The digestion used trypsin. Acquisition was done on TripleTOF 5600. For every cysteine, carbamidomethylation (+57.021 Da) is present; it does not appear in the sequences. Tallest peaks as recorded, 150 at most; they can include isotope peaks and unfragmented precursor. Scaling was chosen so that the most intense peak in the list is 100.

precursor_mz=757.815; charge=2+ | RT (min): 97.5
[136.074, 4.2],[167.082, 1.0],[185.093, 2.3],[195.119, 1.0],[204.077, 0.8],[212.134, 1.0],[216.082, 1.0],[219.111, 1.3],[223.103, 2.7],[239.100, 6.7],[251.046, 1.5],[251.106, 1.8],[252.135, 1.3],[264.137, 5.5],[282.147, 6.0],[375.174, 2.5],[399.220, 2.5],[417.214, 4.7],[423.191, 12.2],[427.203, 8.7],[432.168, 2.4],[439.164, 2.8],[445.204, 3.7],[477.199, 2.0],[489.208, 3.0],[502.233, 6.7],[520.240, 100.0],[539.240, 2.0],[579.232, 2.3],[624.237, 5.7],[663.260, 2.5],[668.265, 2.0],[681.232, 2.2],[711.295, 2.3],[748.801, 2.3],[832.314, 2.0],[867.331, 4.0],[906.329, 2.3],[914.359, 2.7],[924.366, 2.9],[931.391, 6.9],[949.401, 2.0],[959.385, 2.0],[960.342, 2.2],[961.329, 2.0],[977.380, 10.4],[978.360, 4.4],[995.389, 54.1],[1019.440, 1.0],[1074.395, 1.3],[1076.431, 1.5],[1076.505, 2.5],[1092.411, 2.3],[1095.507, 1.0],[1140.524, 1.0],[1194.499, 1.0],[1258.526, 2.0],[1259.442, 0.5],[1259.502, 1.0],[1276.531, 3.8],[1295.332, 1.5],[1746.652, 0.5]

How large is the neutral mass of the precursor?
The value is 1513.615 Da, the product of (m/z − 1.00728) and 2.

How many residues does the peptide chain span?
The peptide is 16 residues long.

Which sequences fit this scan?
M[Oxidation]YQGGAGGEGAPPSYG, very strong

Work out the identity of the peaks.
imm(Y) at 136.074, internal-PS-18 at 167.082, internal-PS at 185.093, y2 at 239.100, internal-PPS-18 at 264.137, internal-PPS at 282.147, y4 at 423.191, b3 at 439.164, b5-64 at 489.208, y5-18 at 502.233, y5 at 520.240, b6 at 624.237, b7-18 at 663.260, precursor-18^2 at 748.801, b9 at 867.331, b10-18 at 906.329, b10 at 924.366, b11-64 at 931.391, b11-18 at 977.380, b11-17 at 978.360, b11 at 995.389, y12 at 1019.440, b14-18 at 1258.526, b14-17 at 1259.502, b14 at 1276.531

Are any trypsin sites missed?
There are none.